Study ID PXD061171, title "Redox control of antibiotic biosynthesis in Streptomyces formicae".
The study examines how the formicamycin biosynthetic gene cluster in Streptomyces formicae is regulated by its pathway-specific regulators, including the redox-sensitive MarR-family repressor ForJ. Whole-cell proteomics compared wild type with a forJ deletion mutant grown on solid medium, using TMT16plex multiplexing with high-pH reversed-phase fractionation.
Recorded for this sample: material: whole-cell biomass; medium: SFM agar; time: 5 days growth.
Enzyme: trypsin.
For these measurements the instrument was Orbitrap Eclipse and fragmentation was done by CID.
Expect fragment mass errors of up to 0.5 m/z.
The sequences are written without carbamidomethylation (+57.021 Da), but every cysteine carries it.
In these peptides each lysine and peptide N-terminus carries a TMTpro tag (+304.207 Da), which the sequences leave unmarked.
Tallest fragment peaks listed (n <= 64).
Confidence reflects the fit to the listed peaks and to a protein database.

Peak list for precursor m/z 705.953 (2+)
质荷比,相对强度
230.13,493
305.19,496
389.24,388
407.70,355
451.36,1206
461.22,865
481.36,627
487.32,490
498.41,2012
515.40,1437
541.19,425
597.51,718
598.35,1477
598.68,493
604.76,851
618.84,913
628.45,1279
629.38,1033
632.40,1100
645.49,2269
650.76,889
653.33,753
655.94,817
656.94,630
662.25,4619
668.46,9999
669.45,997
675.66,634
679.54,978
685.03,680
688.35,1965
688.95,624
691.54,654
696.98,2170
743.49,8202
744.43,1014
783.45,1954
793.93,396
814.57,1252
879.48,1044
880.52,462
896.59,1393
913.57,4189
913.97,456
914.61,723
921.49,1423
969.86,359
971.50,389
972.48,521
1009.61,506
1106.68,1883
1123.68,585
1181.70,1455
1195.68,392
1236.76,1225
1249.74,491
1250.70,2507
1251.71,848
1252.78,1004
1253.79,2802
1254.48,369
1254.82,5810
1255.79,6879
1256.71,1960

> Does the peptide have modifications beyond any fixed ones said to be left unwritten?
Negative.

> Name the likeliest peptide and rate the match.
PLLDAVPLIR
Reliability: confident
Alternatives: none

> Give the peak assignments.
481.36 y4-NH3 | 487.32 a2 | 498.41 y4 | 515.40 b2 | 597.51 y5 | 628.45 b3 | 668.46 y6 | 669.45 y6 M+1 | 696.98 prec-H2O++ | 743.49 b4 | 744.43 b4 M+1 | 783.45 y7 | 814.57 b5 | 879.48 y8-NH3 | 880.52 y8-NH3 M+1 | 896.59 y8 | 913.57 b6 | 1009.61 y9 | 1123.68 b8 | 1236.76 b9

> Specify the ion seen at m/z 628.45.
The peak at m/z 628.45 comes from b3, that is, the first 3 residues (PLL), charge 1+.

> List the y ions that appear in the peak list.
y4, y5, y6, y7, y8 and y9.